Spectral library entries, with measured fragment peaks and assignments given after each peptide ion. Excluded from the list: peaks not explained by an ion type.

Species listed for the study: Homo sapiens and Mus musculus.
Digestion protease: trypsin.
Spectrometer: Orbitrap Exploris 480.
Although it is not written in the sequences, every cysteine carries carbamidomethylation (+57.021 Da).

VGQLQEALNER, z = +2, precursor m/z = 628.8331
129.102[241] (a2)
157.097[191] (b2)
175.119[318] (y1)
186.087[307] (int. GQ)
214.154[86] (int. QL-CO)
242.149[115] (int. QL)
257.160[113] (a3)
285.155[679] (b3)
299.171[105] (int. GQL)
304.161[67] (y2)
370.245[55] (a4)
398.239[76] (b4)
401.177[73] (y3-NH3)
418.204[203] (y3)
421.210[60] (y7-H2O²⁺)
531.288[212] (y4)
541.783[114] (y9-H2O²⁺)
602.325[546] (y5)
713.353[60] (y6-H2O)
731.367[717] (y6)
841.411[117] (y7-H2O)
842.399[217] (y7-NH3)
859.424[999] (y7)
955.486[41] (y8-NH3)
972.508[661] (y8)
1083.547[35] (y9-NH3)
1100.566[29] (y9)
1140.557[67] (y10-NH3)
1157.589[173] (y10)
ID confidence: high, 99%